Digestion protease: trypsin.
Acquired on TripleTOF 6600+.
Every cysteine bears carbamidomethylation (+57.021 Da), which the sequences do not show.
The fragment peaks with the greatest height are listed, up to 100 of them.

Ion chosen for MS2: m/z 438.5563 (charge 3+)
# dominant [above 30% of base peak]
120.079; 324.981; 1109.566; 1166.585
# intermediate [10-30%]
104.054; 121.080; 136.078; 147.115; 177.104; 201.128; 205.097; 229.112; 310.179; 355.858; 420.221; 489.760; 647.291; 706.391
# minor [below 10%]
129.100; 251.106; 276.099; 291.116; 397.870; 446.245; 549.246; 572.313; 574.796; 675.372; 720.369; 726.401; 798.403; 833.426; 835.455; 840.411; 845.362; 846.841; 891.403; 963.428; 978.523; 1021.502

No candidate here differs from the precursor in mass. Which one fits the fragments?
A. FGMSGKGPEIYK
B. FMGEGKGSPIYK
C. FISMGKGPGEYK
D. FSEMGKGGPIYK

A
The number of matched b and y ions is 10 for A, 6 for B, 3 for C and 4 for D.

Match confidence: confident
Matched peaks:
104.054,imm(M)
120.079,imm(F)
136.078,imm(Y)
147.115,y1
177.104,a2
205.097,b2
276.099,int(GMS)
310.179,y2
446.245,y8(2+)
489.760,y9(2+)
574.796,y11-H2O(2+)
647.291,b7-H2O
706.391,y6
891.403,b9
978.523,y9
1109.566,y10
1166.585,y11